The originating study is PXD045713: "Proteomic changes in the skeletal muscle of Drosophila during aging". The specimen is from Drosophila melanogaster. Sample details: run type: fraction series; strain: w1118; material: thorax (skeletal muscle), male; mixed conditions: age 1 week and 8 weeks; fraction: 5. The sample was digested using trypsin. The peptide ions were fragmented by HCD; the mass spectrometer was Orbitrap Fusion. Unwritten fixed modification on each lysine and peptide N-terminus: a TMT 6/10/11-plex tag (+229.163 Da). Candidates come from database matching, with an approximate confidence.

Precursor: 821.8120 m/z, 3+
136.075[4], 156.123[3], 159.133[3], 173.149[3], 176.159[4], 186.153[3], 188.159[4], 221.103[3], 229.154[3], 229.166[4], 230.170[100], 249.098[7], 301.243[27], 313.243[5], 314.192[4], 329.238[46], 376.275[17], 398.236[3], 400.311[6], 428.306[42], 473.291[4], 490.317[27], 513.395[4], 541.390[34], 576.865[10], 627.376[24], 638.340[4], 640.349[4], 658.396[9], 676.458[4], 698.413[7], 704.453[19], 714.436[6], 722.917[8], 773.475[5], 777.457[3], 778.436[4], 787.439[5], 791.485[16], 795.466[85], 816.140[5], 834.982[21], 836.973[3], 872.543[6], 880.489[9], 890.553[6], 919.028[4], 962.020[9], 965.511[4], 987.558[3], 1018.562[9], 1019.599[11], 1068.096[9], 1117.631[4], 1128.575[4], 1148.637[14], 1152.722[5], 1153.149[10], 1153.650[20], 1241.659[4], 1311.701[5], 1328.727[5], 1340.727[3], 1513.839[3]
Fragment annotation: 376.275 [y1+], 490.317 [y2+], 627.376 [y3+], 314.192 [y3++], 698.413 [y4+], 795.466 [y5+], 398.236 [y5++], 1152.722 [y6+], 576.865 [y6++], 658.396 [y7++], 722.917 [y8++], 787.439 [y9++], 836.973 [y10++], 880.489 [y11++], 962.020 [y12++], 1018.562 [y13++], 1068.096 [y14++], 329.238 [b1+], 428.306 [b2+], 541.390 [b3+], 704.453 [b4+], 791.485 [b5+], 890.553 [b6+], 1019.599 [b7+], 1148.637 [b8+], 1311.701 [b9+], 834.982 [b10++], 919.028 [b12++], 987.558 [b13++], 473.291 [y2-NH3+], 778.436 [y5-NH3+], 773.475 [b5-H2O+], 872.543 [b6-H2O+], 301.243 [a1+], 400.311 [a2+], 513.395 [a3+], 676.458 [a4+], 816.140 [precursor-NH3+++], 136.075 [imm Y], 230.170 [cleaved tag]
Proposed sequence: VVLYSVEEYKPAHNK - 0.99
Mods: only the fixed ones
Error: -0.0 ppm
Backbone bonds with an ion: 14 of 14
Neutral mass: 2462.414 Da
Residues the ladder does not order: none